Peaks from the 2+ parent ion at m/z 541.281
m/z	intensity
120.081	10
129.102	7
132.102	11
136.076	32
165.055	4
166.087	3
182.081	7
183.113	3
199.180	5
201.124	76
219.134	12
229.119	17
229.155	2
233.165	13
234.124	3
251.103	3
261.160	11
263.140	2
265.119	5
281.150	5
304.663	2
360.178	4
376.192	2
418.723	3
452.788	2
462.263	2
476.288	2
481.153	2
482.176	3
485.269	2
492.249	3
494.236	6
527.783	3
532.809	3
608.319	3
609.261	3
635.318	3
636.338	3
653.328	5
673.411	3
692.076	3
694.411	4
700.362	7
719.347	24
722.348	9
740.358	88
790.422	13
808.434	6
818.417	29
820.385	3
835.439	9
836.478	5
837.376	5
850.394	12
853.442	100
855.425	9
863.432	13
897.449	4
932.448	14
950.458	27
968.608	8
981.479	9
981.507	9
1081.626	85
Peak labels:
853.44: y7+
740.36: y6+
201.12: a2+
136.08: Imm-Y
950.46: b8+
229.12: b2+
932.45: b8-H2O+
863.43: b7+
219.13: y2+
132.10: y1+
835.44: y7-H2O+
722.35: y6-H2O+
700.36: b6+
653.33: y5+
251.10: internal YS
635.32: y5-H2O+
Top hit: DLISRDYSL
Assignment confidence: 99%
Modifications: none
Formula: C47H76N12O17
Monoisotopic mass: 1080.5451 Da
Bond coverage: 6 of 8
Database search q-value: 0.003
Species: Homo sapiens
Order not fixed by the main ion series: D1-L2, R5-D6

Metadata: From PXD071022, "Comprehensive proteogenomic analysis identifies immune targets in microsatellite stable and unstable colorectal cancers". The origin of the sample is Homo sapiens. Sample conditions: material: primary tumor tissue (colon); clinical group: colorectal adenocarcinoma; extract: HLA class I peptides (W6/32 immunoprecipitation). The analysis was done without digesting the sample with a protease. Measurements were performed with Orbitrap Ascend as the instrument.